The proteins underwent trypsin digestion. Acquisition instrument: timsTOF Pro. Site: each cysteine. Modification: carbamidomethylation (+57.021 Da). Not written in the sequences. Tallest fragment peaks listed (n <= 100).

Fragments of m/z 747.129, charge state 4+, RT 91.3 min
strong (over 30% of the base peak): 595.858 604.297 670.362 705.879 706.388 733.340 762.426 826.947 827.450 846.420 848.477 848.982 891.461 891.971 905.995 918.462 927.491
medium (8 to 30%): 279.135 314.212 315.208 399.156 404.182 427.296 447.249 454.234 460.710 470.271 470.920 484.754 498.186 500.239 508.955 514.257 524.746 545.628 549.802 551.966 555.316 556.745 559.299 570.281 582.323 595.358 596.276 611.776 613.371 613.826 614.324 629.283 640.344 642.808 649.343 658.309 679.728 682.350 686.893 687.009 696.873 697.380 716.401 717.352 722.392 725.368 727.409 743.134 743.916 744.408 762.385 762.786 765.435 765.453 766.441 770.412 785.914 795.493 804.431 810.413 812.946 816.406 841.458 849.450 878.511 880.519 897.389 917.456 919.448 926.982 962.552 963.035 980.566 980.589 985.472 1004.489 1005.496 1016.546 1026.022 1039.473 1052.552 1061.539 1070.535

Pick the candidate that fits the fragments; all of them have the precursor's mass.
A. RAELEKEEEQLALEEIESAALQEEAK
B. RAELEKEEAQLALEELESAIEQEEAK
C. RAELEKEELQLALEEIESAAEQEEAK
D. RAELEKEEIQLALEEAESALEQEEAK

D (RAELEKEEIQLALEEAESALEQEEAK).

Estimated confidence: almost certain, 99%
Explained peaks:
846.42: y7
670.36: b11(2+)
891.97: b15(2+) isotope
733.34: y6
827.45: b14(2+) isotope
826.95: b14(2+)
604.30: y5
918.46: b16-17(2+)
927.49: b16(2+) isotope
762.43: b13(2+)
891.46: b15(2+)
705.88: b12(2+)
917.46: y8
1005.50: y9 isotope
1026.02: b18-18(2+)
1004.49: y9
926.98: b16(2+)
727.41: b6
549.80: b9(2+)
1061.54: b19-18(2+)
470.92: b12(3+)
614.32: b10(2+) isotope
1070.54: b19(2+)
697.38: b12-17(2+)
613.83: b10(2+)
658.31: y12-18(2+)
470.27: b4
447.25: b11(3+)
696.87: b12-18(2+)